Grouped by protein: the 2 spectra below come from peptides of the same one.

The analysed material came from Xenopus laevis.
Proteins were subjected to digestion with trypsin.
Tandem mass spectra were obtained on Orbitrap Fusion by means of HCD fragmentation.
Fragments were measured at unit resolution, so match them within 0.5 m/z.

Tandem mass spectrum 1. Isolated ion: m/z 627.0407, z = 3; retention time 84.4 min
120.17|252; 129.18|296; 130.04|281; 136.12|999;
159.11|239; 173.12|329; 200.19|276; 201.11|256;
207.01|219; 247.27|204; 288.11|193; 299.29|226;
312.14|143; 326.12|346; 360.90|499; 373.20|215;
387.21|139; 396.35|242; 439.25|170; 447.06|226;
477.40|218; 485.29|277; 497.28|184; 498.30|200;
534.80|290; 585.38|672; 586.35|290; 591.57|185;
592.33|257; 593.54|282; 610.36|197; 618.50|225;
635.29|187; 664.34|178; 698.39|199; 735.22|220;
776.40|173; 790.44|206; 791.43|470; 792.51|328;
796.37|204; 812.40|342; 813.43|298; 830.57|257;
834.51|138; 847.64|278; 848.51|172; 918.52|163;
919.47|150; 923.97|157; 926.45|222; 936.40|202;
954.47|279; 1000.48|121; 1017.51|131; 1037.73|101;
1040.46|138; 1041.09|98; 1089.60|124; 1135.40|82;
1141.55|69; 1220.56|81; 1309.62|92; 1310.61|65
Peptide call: KGLPPVQAYLNIPDIIK (99%)
Assignments: 136.12 -> imm. Y, 247.27 -> b5 2+, 299.29 -> b3, 360.90 -> b7 2+, 373.20 -> y3, 387.21 -> b8-H2O 2+, 396.35 -> b8 2+ or b4, 534.80 -> b10 2+, 585.38 -> y5, 586.35 -> y5 M+1, 591.57 -> b11 2+, 592.33 -> b6, 698.39 -> y6, 791.43 -> b8 or y14 2+, 812.40 -> y7, 847.64 -> y15 2+, 954.47 -> b9, 1141.55 -> y10-H2O

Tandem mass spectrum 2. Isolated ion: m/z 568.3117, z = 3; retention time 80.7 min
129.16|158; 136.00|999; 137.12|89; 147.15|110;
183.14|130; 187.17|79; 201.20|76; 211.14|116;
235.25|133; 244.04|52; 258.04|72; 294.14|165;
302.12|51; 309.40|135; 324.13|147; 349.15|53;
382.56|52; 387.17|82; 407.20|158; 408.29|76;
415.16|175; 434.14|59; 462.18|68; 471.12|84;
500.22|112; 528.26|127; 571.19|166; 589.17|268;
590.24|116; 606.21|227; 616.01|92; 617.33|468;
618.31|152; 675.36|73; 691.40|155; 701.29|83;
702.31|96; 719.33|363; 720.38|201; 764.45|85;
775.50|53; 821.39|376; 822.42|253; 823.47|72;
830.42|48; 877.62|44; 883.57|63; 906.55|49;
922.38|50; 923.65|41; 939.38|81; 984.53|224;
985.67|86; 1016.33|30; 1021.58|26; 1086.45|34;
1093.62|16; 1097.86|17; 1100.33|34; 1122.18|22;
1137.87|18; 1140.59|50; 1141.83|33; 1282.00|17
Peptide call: KEFSNIYGFPIIFK (99%)
Assignments: 136.00 -> imm. Y, 147.15 -> y1, 258.04 -> b2, 294.14 -> y2, 309.40 -> y5 2+, 387.17 -> b3-H2O, 407.20 -> y3, 589.17 -> b5-NH3, 590.24 -> b5-NH3 M+1, 606.21 -> b5, 617.33 -> y5, 618.31 -> y5 M+1, 691.40 -> a6, 701.29 -> b6-H2O, 702.31 -> b6-NH3, 719.33 -> b6, 720.38 -> b6 M+1, 764.45 -> y6, 821.39 -> y7, 822.42 -> y7 M+1, 922.38 -> b8-NH3, 939.38 -> b8, 984.53 -> y8, 985.67 -> y8 M+1, 1086.45 -> b9

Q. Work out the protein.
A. Pyruvate carboxylase (LOC108715122, A0A1L8GCZ4).

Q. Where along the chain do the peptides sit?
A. KGLPPVQAYLNIPDIIK (88-104), KEFSNIYGFPIIFK (181-194).

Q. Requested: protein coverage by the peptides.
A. Residues covered: 31; residues in the protein: 1177; coverage: 3%.